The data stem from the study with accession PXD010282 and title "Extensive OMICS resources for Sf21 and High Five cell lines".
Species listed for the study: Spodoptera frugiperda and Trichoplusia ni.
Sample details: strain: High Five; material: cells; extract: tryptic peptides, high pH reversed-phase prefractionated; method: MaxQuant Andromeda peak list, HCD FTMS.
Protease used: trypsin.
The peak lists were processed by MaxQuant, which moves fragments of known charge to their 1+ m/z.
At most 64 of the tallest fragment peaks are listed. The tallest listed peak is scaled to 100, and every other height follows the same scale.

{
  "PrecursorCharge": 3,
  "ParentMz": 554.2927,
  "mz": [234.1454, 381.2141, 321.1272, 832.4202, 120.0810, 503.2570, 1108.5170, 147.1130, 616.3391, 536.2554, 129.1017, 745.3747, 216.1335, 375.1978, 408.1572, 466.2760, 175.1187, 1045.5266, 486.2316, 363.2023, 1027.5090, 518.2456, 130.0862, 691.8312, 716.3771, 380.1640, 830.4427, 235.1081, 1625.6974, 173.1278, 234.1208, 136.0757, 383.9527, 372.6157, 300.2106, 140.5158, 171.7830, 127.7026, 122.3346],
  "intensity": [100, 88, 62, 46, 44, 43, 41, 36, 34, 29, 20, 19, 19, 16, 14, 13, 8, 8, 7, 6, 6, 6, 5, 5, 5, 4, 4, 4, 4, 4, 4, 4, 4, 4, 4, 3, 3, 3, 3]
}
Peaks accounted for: {"175.1187": "y1 +R", "375.1978": "y3 +AE", "503.2570": "y4 +Q", "616.3391": "y5 +L", "745.3747": "y6 +E", "832.4202": "y7 +S", "716.3771": "b6", "1045.5266": "b9 +LSE", "486.2316": "y4-17", "1027.5090": "b9-18", "136.0757": "imm Y"}
Best hit: KHVYTSLSELQAER
Conf.: 50%
Runners-up: KHVYTSLSEIQAER (50%)